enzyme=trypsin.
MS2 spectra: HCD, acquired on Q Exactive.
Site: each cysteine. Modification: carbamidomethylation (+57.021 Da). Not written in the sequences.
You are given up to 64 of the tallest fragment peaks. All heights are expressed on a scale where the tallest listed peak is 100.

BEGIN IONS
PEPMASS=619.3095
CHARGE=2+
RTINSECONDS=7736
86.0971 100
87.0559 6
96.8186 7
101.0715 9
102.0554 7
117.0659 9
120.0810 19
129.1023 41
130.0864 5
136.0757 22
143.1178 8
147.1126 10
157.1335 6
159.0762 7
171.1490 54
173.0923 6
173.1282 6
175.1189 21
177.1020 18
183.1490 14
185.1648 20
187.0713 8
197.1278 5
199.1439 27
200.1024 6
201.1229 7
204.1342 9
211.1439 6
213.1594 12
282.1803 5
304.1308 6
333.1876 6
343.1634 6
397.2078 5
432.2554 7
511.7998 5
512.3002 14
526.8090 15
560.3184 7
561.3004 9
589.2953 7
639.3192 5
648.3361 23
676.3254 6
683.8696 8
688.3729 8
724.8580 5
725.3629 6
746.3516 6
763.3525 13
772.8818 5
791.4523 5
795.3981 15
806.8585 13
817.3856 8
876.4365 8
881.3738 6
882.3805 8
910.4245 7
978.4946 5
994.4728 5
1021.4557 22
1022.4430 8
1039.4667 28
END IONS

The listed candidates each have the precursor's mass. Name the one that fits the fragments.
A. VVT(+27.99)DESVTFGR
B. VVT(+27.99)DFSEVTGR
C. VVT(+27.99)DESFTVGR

Candidate B: VVT(+27.99)DFSEVTGR.

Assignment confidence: 90%
Annotated peaks: 171.1490 (a2+); 1039.4667 (y9+); 199.1439 (b2+); 648.3361 (y6+); 1021.4557 (y9-H2O+); 175.1189 (y1+); 120.0810 (imm(F)); 795.3981 (y7+); 561.3004 (y5+); 1022.4430 (y9-NH3+); 910.4245 (y8+); 432.2554 (y4+); 102.0554 (imm(E)); 333.1876 (y3+)